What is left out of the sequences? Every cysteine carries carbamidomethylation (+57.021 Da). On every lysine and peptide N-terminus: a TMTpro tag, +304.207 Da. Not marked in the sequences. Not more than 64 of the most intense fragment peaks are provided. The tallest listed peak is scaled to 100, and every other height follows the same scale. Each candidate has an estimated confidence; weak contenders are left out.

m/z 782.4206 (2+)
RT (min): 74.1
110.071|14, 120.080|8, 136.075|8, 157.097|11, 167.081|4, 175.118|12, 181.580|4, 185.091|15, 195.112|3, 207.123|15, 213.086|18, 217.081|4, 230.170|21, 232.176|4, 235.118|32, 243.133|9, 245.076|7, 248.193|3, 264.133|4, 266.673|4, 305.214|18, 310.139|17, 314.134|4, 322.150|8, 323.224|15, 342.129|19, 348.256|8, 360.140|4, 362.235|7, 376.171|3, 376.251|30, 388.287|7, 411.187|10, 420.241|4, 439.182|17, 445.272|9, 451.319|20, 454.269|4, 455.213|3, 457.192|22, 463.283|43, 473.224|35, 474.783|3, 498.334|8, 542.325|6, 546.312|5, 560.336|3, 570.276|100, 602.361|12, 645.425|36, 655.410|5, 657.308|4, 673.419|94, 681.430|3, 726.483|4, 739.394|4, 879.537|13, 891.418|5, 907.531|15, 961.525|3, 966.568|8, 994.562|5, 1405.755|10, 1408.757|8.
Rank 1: ASPLPHSPPDEL
Match confidence: firm
Modifications: only the fixed ones
Molecular formula: C64[13C]7H111N15[15N]2O22
Calculated mass: 1562.8265 Da
Precursor mass error: +0.1 ppm
Intensity explained: 75%
Cleavages seen: 8 of 11
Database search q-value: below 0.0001
Neutral mass: 1562.827 Da
Order not shown by the fragments: P5-H6, D10-L12
Peak labels:
570.276  y5
673.419  b4
463.283  b2
645.425  a4
473.224  y4
235.118  PH internal
376.251  b1
342.129  PDE internal
305.214  intact tag
213.086  PD internal
310.139  PPD internal
439.182  PPDE internal
207.123  PH-28 internal
185.091  SP internal
907.531  b6
110.071  immonium H
879.537  a6
157.097  SP-28 internal
445.272  b2-18
243.133  y2-18
348.256  a1
966.568  a7
322.150  PHS internal
245.076  DE internal
542.325  b3-18
655.410  b4-18
994.562  b7
891.418  y8
546.312  b8^2
454.269  b6^2
217.081  DE-28 internal
167.081  SP-18 internal
657.308  y6
376.171  y3
560.336  b3
455.213  y4-18
195.112  PP internal

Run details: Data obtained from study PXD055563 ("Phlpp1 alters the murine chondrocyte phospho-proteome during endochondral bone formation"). Derived from Mus musculus. Experimental condition: material: chondrocytes; extract: total protein (unenriched); fraction: 06. Protease: trypsin. Spectra were acquired on Orbitrap Fusion Lumos.